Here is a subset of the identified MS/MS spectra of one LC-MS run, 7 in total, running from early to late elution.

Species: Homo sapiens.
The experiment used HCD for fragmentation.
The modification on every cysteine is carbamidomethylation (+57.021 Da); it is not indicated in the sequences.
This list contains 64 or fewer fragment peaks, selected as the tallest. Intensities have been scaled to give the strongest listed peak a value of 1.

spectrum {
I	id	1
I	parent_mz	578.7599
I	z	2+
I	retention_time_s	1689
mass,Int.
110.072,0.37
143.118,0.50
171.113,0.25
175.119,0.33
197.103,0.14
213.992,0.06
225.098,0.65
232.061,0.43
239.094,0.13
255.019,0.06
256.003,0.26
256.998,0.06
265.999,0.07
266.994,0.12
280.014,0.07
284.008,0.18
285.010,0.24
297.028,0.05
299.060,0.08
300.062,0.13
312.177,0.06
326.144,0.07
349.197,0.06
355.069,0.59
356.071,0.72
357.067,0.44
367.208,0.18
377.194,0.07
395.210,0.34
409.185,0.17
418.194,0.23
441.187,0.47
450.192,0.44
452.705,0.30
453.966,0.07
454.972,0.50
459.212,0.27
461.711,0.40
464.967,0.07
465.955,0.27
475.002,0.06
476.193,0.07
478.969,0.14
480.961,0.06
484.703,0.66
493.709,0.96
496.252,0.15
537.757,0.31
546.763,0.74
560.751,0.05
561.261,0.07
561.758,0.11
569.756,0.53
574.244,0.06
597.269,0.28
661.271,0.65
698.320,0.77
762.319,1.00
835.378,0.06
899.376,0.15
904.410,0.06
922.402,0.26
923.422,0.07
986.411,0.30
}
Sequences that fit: {"AVSHTSDM[Oxidation]HR": 0.99}
Molecular formula: C45H73N17O17S
Calculated monoisotopic mass: 1155.5091 Da
Bond coverage: 8 of 9
Protein match: Adenylyl cyclase-associated protein 1 (CAP1, Q01518)
Location: 20-29
Order taken from the database: A1-V2
Peak labels:
| m/z | ion |
|---|---|
| 762.319 | y6 |
| 493.709 | y8^2 |
| 698.320 | y6-64 |
| 546.763 | parent-64^2 |
| 484.703 | y8-18^2 |
| 661.271 | y5 |
| 225.098 | SH internal |
| 569.756 | parent-18^2 |
| 143.118 | a2 |
| 441.187 | y7-18^2 |
| 450.192 | y7^2 |
| 461.711 | y8-64^2 |
| 110.072 | imm. H |
| 175.119 | y1 |
| 986.411 | y8 |
| 597.269 | y5-64 |
| 459.212 | y3 |
| 171.113 | b2 |
| 418.194 | y7-64^2 |
| 899.376 | y7 |
| 496.252 | b5 |
| 197.103 | SH-28 internal |
| 377.194 | b4-18 |
| 326.144 | SHT internal |
| 835.378 | y7-64 |
| 312.177 | y2 |
| 574.244 | y4 |

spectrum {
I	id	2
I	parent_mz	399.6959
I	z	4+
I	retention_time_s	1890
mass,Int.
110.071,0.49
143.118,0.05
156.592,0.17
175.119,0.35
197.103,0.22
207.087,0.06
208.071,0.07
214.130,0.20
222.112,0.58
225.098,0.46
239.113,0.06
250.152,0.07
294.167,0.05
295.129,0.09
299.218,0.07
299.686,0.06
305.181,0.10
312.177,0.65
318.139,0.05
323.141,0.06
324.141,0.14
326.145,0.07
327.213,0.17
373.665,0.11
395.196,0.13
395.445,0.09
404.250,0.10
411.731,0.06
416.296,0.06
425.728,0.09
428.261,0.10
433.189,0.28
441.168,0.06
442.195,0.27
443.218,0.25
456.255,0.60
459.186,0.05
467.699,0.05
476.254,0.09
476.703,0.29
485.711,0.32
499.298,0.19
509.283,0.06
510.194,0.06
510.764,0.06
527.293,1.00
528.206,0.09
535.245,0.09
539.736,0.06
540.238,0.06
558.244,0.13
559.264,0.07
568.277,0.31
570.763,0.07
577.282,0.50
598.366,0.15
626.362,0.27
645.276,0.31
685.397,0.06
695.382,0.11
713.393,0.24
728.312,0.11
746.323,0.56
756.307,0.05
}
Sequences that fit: {"GRLEAVSHTSDMHR": 0.99}
Molecular formula: C64H106N24O22S
Calculated monoisotopic mass: 1594.7634 Da
Bond coverage: 12 of 13
Protein match: Adenylyl cyclase-associated protein 1 (CAP1, Q01518)
Location: 16-29
Order taken from the database: G1-R2
Peak labels:
| m/z | ion |
|---|---|
| 527.293 | b5 |
| 312.177 | y2 |
| 456.255 | b4 |
| 222.112 | y3^2 |
| 746.323 | y6 |
| 577.282 | b11^2 |
| 110.071 | imm. H |
| 225.098 | SH internal |
| 175.119 | y1 |
| 485.711 | y8^2 |
| 645.276 | y5 |
| 568.277 | b11-18^2 |
| 476.703 | y8-18^2 |
| 433.189 | y7-18^2 |
| 626.362 | b6 |
| 442.195 | y7^2 |
| 443.218 | y3 |
| 713.393 | b7 |
| 197.103 | b2-17 |
| 214.130 | b2 |
| 499.298 | a5 |
| 327.213 | b3 |
| 156.592 | y2^2 |
| 598.366 | a6 |
| 324.141 | y8^3 |
| 395.196 | parent-18^4 |
| 558.244 | y4 |
| 695.382 | b7-18 |
| 728.312 | y6-18 |
| 373.665 | y6^2 |
| 428.261 | a4 |
| 395.445 | parent-17^4 |
| 425.728 | b8^2 |
| 476.254 | b9^2 |
| 295.129 | y7^3 |
| 535.245 | y9^2 |
| 570.763 | y10^2 |
| 299.218 | a3 |
| 326.145 | SHT internal |
| 540.238 | y4-18 |
| 239.113 | HT internal |
| 685.397 | a7 |
| 207.087 | SH-18 internal |
| 509.283 | b5-18 |
| 510.764 | b10-18^2 |
| 323.141 | y5^2 |
| 294.167 | y2-18 |

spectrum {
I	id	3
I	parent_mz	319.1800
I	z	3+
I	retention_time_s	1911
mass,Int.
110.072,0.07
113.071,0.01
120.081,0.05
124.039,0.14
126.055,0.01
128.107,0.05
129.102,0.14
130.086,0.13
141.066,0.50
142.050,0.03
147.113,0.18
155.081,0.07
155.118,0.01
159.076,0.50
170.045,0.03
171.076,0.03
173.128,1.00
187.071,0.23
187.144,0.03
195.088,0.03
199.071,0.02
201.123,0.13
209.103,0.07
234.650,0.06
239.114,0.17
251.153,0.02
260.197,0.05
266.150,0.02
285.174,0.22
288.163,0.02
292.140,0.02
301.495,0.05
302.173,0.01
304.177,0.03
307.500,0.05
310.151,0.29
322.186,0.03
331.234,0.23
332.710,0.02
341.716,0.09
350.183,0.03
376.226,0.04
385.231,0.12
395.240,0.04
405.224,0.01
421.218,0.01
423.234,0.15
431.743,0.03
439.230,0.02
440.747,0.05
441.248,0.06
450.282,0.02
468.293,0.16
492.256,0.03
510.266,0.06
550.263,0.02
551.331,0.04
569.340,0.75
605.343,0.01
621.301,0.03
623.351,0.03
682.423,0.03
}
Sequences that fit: {"GESITHALK": 0.90}
Molecular formula: C41H70N12O14
Calculated monoisotopic mass: 954.5134 Da
Bond coverage: 7 of 8
Protein match: Adenylyl cyclase-associated protein 1 (CAP1, Q01518)
Location: 264-272
Order taken from the database: G1-E2
Peak labels:
| m/z | ion |
|---|---|
| 173.128 | SI-28 internal |
| 569.340 | y5 |
| 159.076 | a2 |
| 310.151 | THA internal |
| 331.234 | y3 |
| 187.071 | b2 |
| 285.174 | y5^2 |
| 147.113 | y1 |
| 239.114 | TH internal |
| 468.293 | y4 |
| 423.234 | ITHA internal |
| 129.102 | y1-18 |
| 201.123 | SI internal |
| 130.086 | y1-17 |
| 385.231 | y7^2 |
| 341.716 | y6^2 |
| 209.103 | HA internal |
| 110.072 | imm. H |
| 234.650 | y4^2 |
| 260.197 | y2 |
| 440.747 | y8-18^2 |
| 551.331 | y5-18 |
| 376.226 | y7-18^2 |
| 322.186 | HAL internal |
| 682.423 | y6 |
| 292.140 | THA-18 internal |
| 439.230 | SITH internal |
| 450.282 | y4-18 |
| 332.710 | y6-18^2 |
| 302.173 | SIT internal |

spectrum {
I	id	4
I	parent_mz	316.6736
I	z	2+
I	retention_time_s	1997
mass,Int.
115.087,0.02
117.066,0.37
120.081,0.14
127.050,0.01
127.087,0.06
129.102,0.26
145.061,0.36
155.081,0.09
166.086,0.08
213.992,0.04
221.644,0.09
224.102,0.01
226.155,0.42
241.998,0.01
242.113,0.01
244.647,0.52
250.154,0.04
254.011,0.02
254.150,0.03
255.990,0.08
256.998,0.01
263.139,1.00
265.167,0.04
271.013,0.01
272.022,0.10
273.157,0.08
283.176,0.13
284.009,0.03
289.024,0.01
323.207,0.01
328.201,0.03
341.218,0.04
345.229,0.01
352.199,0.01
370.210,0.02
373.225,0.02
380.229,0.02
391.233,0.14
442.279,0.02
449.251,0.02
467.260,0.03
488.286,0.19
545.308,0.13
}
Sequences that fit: {"SGPKPF": 0.95}
Molecular formula: C30H45N7O8
Calculated monoisotopic mass: 631.3330 Da
Bond coverage: 5 of 5
Order taken from the database: none
Peak labels:
| m/z | ion |
|---|---|
| 263.139 | y2 |
| 244.647 | y4^2 |
| 226.155 | PK internal |
| 117.066 | a2 |
| 145.061 | b2 |
| 488.286 | y4 |
| 391.233 | y3 |
| 120.081 | imm. F |
| 283.176 | GPK internal |
| 545.308 | y5 |
| 155.081 | GP internal |
| 166.086 | y1 |
| 273.157 | y5^2 |
| 127.087 | GP-28 internal |
| 467.260 | b5 |
| 370.210 | b4 |
| 380.229 | GPKP internal |
| 373.225 | y3-18 |
| 449.251 | b5-18 |
| 352.199 | b4-18 |
| 242.113 | b3 |
| 323.207 | PKP internal |
| 127.050 | b2-18 |
| 224.102 | b3-18 |

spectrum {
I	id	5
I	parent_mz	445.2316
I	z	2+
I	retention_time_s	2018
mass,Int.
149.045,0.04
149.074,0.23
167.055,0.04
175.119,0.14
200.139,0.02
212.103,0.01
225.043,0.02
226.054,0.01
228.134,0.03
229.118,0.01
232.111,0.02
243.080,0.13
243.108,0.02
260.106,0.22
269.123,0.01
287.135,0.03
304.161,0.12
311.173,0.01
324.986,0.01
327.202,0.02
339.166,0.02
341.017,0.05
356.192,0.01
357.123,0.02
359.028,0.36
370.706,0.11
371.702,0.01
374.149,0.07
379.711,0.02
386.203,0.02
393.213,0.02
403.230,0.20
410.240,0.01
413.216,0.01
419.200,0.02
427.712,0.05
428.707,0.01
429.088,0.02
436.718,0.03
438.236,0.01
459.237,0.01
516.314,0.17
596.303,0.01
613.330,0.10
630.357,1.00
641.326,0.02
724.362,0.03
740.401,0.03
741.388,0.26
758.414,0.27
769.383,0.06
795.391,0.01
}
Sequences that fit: {"MQNLVER": 0.99}
Molecular formula: C36H64N12O12S
Calculated monoisotopic mass: 888.4487 Da
Bond coverage: 6 of 6
Protein match: Adenylyl cyclase-associated protein 1 (CAP1, Q01518)
Location: 4-10
Order taken from the database: none
Peak labels:
| m/z | ion |
|---|---|
| 630.357 | y5 |
| 758.414 | y6 |
| 741.388 | y6-17 |
| 260.106 | b2 |
| 403.230 | y3 |
| 516.314 | y4 |
| 175.119 | y1 |
| 243.080 | b2-17 |
| 304.161 | y2 |
| 370.706 | y6-18^2 |
| 613.330 | y5-17 |
| 374.149 | b3 |
| 436.718 | parent-17^2 |
| 228.134 | NL internal |
| 287.135 | y2-17 |
| 740.401 | y6-18 |
| 243.108 | QN internal |
| 327.202 | NLV internal |
| 386.203 | y3-17 |
| 357.123 | b3-17 |
| 200.139 | NL-28 internal |
| 232.111 | a2 |
| 379.711 | y6^2 |
| 356.192 | QNL internal |
| 229.118 | VE internal |

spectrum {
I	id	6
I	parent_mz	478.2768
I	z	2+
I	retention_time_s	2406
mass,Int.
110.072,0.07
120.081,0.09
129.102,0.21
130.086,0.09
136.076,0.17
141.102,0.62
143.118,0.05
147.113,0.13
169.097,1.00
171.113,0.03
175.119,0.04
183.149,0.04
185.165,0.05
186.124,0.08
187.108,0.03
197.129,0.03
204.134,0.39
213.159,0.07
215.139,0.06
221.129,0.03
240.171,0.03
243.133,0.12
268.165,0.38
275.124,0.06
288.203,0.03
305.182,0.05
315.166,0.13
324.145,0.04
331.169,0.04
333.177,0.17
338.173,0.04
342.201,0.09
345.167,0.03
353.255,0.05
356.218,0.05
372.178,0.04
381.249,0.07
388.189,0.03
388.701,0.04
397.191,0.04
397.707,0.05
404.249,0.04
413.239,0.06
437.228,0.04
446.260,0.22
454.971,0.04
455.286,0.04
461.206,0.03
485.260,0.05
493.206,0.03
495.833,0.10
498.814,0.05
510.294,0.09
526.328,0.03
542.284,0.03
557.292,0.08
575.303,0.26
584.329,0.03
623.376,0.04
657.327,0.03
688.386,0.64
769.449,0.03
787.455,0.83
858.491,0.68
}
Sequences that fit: {"PAVLELEGK": 0.99}
Molecular formula: C43H74N10O14
Calculated monoisotopic mass: 954.5386 Da
Bond coverage: 8 of 8
Protein match: Adenylyl cyclase-associated protein 1 (CAP1, Q01518)
Location: 319-327
Order taken from the database: none
Peak labels:
| m/z | ion |
|---|---|
| 169.097 | b2 |
| 787.455 | y7 |
| 858.491 | y8 |
| 688.386 | y6 |
| 141.102 | a2 |
| 204.134 | y2 |
| 268.165 | b3 |
| 575.303 | y5 |
| 446.260 | y4 |
| 129.102 | y1-18 |
| 333.177 | y3 |
| 315.166 | y3-18 |
| 147.113 | y1 |
| 243.133 | LE internal |
| 342.201 | VLE internal |
| 510.294 | b5 |
| 130.086 | y1-17 |
| 186.124 | y2-18 |
| 557.292 | y5-18 |
| 381.249 | b4 |
| 213.159 | VL internal |
| 413.239 | AVLE internal |
| 215.139 | LE-28 internal |
| 143.118 | AV-28 internal |
| 185.165 | VL-28 internal |
| 356.218 | LEL internal |
| 485.260 | LELE internal |
| 353.255 | a4 |
| 623.376 | b6 |
| 455.286 | VLEL internal |
| 372.178 | ELE internal |
| 240.171 | a3 |
| 171.113 | AV internal |
| 769.449 | y7-18 |
| 187.108 | y2-17 |

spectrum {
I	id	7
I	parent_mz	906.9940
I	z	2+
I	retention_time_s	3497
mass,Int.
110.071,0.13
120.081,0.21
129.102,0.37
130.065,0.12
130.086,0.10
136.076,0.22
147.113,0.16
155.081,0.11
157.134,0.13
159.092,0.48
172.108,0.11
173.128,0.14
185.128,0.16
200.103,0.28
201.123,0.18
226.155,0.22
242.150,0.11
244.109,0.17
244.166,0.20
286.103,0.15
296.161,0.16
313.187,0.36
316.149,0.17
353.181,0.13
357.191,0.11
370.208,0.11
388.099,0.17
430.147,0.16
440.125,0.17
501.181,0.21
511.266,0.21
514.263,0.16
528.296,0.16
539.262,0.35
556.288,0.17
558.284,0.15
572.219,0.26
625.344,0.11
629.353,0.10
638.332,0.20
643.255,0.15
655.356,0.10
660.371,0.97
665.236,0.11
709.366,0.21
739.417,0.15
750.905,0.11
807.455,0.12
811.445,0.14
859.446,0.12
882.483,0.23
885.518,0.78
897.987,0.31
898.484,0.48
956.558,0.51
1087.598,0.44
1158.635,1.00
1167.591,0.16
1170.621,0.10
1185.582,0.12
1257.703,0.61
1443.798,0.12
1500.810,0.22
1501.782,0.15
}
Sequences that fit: {"QALGWVAMAPKPGPYVK": 0.99}
Molecular formula: C86H133N21O20S
Calculated monoisotopic mass: 1811.9756 Da
Bond coverage: 10 of 16
Protein match: Adenylyl cyclase-associated protein 1 (CAP1, Q01518)
Location: 139-155
Order taken from the database: Q1-A2, P10-K11, P12-V16
Peak labels:
| m/z | ion |
|---|---|
| 1158.635 | y11 |
| 660.371 | y6 |
| 885.518 | y8 |
| 1257.703 | y12 |
| 956.558 | y9 |
| 898.484 | parent-17^2 |
| 159.092 | imm. W |
| 1087.598 | y10 |
| 129.102 | y1-18 |
| 313.187 | b3 |
| 539.262 | b5-17 |
| 897.987 | parent-18^2 |
| 200.103 | b2 |
| 1500.810 | y14 |
| 226.155 | PK internal |
| 136.076 | imm. Y |
| 709.366 | b7-17 |
| 638.332 | b6-17 |
| 556.288 | b5 |
| 244.109 | GW internal |
| 296.161 | b3-17 |
| 185.128 | AL internal |
| 528.296 | a5 |
| 147.113 | y1 |
| 514.263 | PGPYV internal |
| 157.134 | AL-28 internal |
| 353.181 | b4-17 |
| 807.455 | y15^2 |
| 172.108 | a2 |
| 750.905 | y14^2 |
| 155.081 | PG internal |
| 242.150 | ALG internal |
| 357.191 | LGW internal |
| 370.208 | b4 |
| 629.353 | y12^2 |
| 655.356 | b6 |
| 130.086 | y1-17 |